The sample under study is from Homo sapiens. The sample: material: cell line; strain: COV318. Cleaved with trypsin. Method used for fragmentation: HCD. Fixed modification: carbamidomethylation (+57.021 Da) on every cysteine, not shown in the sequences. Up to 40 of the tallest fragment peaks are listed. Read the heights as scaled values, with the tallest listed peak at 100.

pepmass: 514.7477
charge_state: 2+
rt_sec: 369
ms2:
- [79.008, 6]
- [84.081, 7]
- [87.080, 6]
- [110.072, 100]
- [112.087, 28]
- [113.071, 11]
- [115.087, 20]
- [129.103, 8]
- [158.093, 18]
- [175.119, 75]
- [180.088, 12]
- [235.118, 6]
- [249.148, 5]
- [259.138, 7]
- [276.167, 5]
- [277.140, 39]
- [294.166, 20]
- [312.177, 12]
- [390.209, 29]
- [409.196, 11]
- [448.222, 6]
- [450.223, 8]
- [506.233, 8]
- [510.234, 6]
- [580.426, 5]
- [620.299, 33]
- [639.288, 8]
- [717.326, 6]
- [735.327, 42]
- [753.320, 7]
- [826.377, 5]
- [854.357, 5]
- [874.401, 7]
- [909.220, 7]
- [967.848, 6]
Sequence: HRDTENTR [confident]
PTMs: none
Theoretical neutral mass: 1027.4795 Da
Mass error: +1.3 ppm
Bond coverage: 6 of 7
Protein's organism: Homo sapiens
Neutral mass: 1027.481 Da
Interpreted peaks: 110.07 = imm. H; 112.09 = imm. R-NH3; 158.09 = y(1)-NH3; 175.12 = y(1); 259.14 = y(2)-NH3; 276.17 = y(2); 277.14 = b(2)-NH3; 294.17 = b(2); 390.21 = y(3); 409.20 = b(3); 506.23 = precursor-NH3(2+); 510.23 = b(4); 620.30 = y(5); 639.29 = b(5); 717.33 = y(6)-H2O; 735.33 = y(6); 753.32 = b(6); 874.40 = y(7)-NH3